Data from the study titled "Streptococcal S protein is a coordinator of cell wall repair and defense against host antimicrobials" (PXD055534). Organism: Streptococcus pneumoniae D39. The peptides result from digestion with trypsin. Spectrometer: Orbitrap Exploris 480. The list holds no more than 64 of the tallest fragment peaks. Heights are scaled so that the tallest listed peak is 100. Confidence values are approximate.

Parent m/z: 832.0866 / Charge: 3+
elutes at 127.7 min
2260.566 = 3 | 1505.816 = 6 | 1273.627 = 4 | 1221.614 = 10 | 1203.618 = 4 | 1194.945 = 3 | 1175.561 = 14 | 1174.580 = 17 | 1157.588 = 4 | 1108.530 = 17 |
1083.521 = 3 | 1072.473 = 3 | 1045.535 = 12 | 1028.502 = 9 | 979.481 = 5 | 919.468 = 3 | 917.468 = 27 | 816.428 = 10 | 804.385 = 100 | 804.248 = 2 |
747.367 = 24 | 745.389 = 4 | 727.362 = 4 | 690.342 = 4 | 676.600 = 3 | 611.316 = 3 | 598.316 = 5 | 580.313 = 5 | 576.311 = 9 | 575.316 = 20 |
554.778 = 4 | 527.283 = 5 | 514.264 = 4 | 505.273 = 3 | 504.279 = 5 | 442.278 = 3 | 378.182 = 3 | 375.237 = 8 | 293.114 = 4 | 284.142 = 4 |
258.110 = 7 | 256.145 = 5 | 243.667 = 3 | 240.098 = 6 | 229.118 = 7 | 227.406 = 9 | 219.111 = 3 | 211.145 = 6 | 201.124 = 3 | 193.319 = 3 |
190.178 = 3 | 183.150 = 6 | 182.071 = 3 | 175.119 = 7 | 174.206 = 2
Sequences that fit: {"GPSTALAFAYELVEQLGGDAESLR": "99%"}
Chemical formula: C110H172N28O38
Precursor mass error: -0.3 ppm
Backbone bonds with an ion: 17 of 23
Residues whose order the peaks leave open: G1-L6, S22-L23
Assignments:
- y1, 175.119
- internal SL, 201.124
- internal AF, 219.111
- internal VE, 229.118
- internal EQ-H2O, 240.098
- internal EQ, 258.110
- internal YE, 293.114
- y3, 375.237
- y4, 504.279
- y10-H2O²⁺, 514.264
- b6, 527.283
- y5, 575.316
- b7-H2O, 580.313
- b7, 598.316
- y6, 690.342
- b8, 745.389
- y7, 747.367
- y8, 804.385
- b9, 816.428
- y9, 917.468
- b10, 979.481
- y10-NH3, 1028.502
- y10, 1045.535
- b11, 1108.530
- y11, 1174.580
- b12-H2O, 1203.618
- b12, 1221.614
- y12, 1273.627